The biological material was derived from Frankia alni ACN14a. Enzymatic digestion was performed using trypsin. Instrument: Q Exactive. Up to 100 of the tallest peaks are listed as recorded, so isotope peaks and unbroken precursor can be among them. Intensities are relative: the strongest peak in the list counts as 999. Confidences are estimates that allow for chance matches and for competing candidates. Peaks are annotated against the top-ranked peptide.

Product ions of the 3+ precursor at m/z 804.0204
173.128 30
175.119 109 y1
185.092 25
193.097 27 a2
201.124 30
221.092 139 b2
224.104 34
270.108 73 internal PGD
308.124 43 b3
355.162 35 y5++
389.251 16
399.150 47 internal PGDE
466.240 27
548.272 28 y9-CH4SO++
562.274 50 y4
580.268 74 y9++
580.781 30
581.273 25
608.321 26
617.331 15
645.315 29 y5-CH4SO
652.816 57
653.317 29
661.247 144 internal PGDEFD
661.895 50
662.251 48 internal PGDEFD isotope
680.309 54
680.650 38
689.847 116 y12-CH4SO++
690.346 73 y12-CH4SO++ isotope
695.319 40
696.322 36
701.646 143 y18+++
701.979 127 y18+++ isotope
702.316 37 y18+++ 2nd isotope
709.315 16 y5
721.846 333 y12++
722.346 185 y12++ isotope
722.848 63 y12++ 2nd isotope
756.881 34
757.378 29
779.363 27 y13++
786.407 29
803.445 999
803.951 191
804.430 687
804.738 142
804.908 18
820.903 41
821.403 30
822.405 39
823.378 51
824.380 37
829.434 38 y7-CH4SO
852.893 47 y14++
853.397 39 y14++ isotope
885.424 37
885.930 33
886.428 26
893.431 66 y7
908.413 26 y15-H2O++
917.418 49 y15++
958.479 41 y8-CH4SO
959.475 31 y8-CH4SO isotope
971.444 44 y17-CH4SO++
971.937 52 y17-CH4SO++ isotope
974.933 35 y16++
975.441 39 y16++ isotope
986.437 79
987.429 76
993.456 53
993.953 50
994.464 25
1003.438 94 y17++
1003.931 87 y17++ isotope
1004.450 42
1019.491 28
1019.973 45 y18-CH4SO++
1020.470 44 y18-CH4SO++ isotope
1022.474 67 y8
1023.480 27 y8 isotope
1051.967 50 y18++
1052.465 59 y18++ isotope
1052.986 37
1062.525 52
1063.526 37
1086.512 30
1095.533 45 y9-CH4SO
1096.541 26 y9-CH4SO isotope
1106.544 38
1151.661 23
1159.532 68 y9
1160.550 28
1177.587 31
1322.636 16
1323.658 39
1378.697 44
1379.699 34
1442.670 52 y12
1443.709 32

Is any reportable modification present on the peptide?
Yes, report oxidation on M17.

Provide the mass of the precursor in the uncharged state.
Neutral mass = 3 × (m/z − 1.00728) = 2409.039 Da.

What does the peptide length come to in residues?
21 residues.

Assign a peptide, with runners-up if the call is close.
YGSPGDEFDPSVHEALM(+15.99)HSYR, confident, 99%